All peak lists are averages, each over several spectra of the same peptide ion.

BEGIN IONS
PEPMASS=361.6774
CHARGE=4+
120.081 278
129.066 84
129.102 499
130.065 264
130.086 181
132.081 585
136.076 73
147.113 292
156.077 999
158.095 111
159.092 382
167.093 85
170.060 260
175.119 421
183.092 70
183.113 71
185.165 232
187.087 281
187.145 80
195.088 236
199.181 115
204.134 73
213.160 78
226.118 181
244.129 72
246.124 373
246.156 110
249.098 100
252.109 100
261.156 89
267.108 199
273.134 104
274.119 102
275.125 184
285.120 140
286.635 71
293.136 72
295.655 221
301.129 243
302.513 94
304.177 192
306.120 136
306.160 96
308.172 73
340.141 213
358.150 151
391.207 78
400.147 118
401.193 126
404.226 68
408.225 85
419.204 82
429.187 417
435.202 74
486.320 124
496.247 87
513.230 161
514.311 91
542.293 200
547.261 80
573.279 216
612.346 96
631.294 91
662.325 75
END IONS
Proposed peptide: SWSQGHLQINHH
Probability: 90%
Chemical formula: C63H90N22O18; Calculated mass: 1442.6803 Da
Matched peaks: y1 = 156.077; immonium W = 159.092; a2 = 246.124; y9++ = 542.293; y2-H2O = 275.125; b2 = 274.119; y5-NH3 = 631.294; y2 = 293.136

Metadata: Taxon: Escherichia coli. Peptides were fragmented with HCD.